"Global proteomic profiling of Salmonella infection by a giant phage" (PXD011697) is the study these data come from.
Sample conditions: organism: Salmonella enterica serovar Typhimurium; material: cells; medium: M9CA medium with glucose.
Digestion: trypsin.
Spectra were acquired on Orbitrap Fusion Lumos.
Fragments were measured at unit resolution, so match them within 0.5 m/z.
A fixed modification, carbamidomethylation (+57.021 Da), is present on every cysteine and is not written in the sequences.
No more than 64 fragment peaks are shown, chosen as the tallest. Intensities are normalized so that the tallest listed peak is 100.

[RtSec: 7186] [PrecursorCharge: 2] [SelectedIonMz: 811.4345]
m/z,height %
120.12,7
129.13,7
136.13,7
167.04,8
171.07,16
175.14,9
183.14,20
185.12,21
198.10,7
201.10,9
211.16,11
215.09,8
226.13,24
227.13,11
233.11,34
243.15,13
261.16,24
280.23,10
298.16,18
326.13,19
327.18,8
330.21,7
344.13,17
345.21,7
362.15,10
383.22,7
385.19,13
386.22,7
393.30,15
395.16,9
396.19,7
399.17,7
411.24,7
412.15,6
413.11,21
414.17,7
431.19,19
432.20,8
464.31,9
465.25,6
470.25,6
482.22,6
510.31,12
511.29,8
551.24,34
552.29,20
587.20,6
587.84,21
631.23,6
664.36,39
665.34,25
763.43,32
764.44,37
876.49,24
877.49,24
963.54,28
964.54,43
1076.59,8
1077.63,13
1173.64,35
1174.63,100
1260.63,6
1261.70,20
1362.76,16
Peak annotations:
175.14  y1 +R
393.30  y3 +FA
464.31  y4 +A
551.24  y5 +S
664.36  y6 +I
763.43  y7 +V
876.49  y8 +L
963.54  y9 +S
482.22  y9^2
1076.59  y10 +L
1173.64  y11 +P
587.84  y11^2
1260.63  y12 +S
261.16  b2 +EM
362.15  b3 +T
243.15  b2-H2O
344.13  b3-H2O
431.19  b4-H2O
233.11  a2
631.23  a6
120.12  imm F
Plausible peptides:
#1 EMTSPLSLVISAFAR - almost certain
Mods: none
Formula: C72H120N18O22S
Precursor error: -0.1 ppm
Explained intensity: 38%
Bond coverage: 12 of 14
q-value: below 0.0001
Neutral mass: 1620.854 Da
Order not shown by the fragments: E1-M2, F13-A14